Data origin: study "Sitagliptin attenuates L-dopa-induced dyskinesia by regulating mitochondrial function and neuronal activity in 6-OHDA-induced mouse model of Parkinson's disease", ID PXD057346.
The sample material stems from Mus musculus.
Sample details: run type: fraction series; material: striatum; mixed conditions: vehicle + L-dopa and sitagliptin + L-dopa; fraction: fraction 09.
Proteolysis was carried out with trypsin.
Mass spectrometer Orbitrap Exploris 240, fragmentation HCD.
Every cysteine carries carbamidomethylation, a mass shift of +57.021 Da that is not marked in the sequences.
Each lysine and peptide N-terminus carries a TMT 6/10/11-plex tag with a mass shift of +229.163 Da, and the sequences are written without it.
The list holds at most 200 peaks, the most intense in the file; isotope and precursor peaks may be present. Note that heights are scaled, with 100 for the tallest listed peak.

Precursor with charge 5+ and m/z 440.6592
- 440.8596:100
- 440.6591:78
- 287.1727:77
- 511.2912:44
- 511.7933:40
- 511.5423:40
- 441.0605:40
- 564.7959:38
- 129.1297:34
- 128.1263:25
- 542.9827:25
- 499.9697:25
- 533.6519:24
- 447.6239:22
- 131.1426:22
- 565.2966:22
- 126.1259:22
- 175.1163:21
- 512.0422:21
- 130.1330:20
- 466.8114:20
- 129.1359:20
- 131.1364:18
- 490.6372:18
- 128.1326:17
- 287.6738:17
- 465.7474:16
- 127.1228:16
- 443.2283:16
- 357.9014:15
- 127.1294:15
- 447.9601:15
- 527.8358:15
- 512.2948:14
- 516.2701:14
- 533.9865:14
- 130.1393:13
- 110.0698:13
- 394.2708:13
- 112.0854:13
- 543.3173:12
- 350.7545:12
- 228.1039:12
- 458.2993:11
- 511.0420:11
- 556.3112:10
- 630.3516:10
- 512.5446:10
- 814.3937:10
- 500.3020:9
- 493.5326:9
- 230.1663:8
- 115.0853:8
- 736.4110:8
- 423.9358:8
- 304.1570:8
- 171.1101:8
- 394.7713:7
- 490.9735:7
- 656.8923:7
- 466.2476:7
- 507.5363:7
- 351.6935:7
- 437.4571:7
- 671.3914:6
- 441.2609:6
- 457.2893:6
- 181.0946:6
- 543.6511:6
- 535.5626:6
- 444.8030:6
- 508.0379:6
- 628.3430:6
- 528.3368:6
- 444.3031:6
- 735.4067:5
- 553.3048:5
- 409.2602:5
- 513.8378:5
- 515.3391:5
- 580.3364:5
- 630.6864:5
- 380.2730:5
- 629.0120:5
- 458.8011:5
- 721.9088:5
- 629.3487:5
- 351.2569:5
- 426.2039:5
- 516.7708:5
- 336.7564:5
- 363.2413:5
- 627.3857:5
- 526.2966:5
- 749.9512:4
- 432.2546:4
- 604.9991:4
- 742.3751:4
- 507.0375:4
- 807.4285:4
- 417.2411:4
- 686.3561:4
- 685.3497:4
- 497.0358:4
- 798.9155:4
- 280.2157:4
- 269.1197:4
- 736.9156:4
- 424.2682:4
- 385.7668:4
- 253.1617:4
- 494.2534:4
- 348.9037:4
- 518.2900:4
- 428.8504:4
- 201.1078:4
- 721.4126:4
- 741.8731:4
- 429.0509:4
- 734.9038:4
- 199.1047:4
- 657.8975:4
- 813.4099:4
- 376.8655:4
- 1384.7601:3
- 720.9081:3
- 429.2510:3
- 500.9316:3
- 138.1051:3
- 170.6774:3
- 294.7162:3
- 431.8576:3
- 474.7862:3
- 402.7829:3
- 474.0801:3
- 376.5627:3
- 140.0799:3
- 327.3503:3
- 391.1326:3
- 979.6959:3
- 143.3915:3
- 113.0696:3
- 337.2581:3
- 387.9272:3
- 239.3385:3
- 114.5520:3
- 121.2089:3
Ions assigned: 175.1163 = y1, 304.1570 = y2, 287.1727 = y4^2, 351.6935 = y5^2, 465.7474 = y7^2, 516.2701 = y8^2, 564.7959 = y9^2, 376.8655 = y9^3, 350.7545 = b2^2, 394.2708 = b3^2, 458.2993 = b4^2, 357.9014 = b5^3, 423.9358 = b7^3, 499.9697 = b9^3, 542.9827 = b10^3, 443.2283 = y3-17, 556.3112 = y4-17, 685.3497 = y5-17, 813.4099 = y6-18, 814.3937 = y6-17, 741.8731 = y12-17^2, 527.8358 = b5-17^2, 440.6591 = precursor^5, 112.0854 = imm R-17, 230.1663 = whole tag, 126.1259 = tag reporter, 127.1228 = tag reporter, 127.1294 = tag reporter, 128.1263 = tag reporter, 128.1326 = tag reporter, 129.1297 = tag reporter, 129.1359 = tag reporter, 130.1330 = tag reporter, 130.1393 = tag reporter, 131.1364 = tag reporter, 131.1426 = tag reporter, 287.6738 = y4^2 13C, 351.2569 = b2^2 13C, 394.7713 = b3^2 13C, 424.2682 = b7^3 13C, 440.8596 = precursor^5 13C, 441.0605 = precursor^5 13C2, 441.2609 = precursor^5 13C3, 458.8011 = b4^2 13C, 466.2476 = y7^2 13C, 500.3020 = b9^3 13C, 516.7708 = y8^2 13C, 528.3368 = b5-17^2 13C, 543.3173 = b10^3 13C, 543.6511 = b10^3 13C2, 565.2966 = y9^2 13C, 742.3751 = y12-17^2 13C
Peptide: KLSQRPTVEELRER, 99%
Mods: only the fixed ones | Molecular formula: C89[13C]8H169N27[15N]2O28 | Monoisotopic mass: 2198.2901 Da | Error: -13.8 ppm | Intensity explained: 58% | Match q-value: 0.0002 | Source protein: Phosphatase and actin regulator 1 (Phactr1, Q2M3X8) | Measured neutral mass: 2198.260 Da | Order taken from the database: K1-L2, V8-E9, L11-R12